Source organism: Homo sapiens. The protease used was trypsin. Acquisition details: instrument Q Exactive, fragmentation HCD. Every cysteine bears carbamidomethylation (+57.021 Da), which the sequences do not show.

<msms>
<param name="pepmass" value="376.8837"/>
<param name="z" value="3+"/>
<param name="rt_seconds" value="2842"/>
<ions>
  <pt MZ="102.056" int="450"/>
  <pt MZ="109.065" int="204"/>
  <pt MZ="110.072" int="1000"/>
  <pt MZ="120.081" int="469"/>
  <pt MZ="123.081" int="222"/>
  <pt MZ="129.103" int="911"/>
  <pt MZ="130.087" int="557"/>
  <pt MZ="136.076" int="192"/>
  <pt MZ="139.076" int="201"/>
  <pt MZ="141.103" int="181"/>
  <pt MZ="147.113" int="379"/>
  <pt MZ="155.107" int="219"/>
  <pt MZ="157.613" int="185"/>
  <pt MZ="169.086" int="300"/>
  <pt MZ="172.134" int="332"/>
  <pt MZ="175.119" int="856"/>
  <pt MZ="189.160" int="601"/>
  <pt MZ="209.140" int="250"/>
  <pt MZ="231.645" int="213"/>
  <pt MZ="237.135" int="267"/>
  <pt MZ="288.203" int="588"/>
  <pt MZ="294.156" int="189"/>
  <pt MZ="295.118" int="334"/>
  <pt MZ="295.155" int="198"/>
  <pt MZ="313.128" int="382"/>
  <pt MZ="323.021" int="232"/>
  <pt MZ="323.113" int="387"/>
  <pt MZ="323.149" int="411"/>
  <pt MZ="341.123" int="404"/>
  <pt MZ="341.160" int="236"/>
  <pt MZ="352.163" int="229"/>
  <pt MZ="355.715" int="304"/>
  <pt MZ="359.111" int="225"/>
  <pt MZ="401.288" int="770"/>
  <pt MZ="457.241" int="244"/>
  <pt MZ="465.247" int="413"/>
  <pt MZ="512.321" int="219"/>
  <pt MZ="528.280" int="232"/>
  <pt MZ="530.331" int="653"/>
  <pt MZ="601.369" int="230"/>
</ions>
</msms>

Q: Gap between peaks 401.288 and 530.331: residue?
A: The gap is 129.043, which matches glutamate (E), residue mass 129.043.

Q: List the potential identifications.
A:
1. K[GG]VDAAELLR (0.99)

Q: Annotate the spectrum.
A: y1 175.119 | y2 288.203 | y3 401.288 | y4 530.331 | y5 601.369 | b3 457.241 | b4 528.280 | y4-H2O 512.321 | immonium E 102.056

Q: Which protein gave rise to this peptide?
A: Nuclear pore complex protein Nup160 (NUP160, Q12769), residues 1331 to 1339.